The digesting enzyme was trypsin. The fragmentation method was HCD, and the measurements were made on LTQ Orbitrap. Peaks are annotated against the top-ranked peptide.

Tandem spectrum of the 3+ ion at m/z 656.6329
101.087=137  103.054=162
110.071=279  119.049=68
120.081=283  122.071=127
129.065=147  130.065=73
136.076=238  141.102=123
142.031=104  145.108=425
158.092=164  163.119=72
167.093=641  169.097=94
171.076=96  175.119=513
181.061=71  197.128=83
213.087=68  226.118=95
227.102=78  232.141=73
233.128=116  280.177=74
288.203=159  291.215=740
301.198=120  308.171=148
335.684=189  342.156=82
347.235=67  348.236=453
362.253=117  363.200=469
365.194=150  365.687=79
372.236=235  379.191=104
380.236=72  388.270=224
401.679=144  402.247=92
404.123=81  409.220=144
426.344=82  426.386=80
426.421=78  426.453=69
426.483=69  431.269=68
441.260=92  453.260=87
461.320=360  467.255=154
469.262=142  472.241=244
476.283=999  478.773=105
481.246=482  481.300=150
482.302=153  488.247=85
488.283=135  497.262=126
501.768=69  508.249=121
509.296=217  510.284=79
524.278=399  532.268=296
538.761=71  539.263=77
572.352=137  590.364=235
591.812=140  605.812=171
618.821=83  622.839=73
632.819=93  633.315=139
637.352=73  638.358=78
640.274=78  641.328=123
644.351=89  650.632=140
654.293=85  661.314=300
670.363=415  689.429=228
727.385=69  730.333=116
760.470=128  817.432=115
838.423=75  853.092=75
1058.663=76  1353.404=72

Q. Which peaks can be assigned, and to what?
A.
175.119,y1 +R
363.200,y3 +ST
476.283,y4 +L
670.363,y5 +H(+57.02)
335.684,y5²⁺
817.432,y6 +F
409.220,y6²⁺
481.246,y8²⁺ +GS
538.761,y9²⁺ +D
654.293,y11²⁺ +C(+57.02)A
532.268,b3 +(+144.10)-LC(+57.02)N
661.314,b4 +E
158.092,y1-NH3
472.241,y8-H2O²⁺
633.315,a4
650.632,parent-H2O³⁺
404.123,int. C(+57.02)NE
110.071,immonium H
120.081,immonium F
145.108,tag ion
539.263,y9²⁺+i

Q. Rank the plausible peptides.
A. (+144.10)-LC(+57.02)NEC(+57.02)ADGSFH(+57.02)LSTR
Confidence in the match: 90%
Other contenders: none found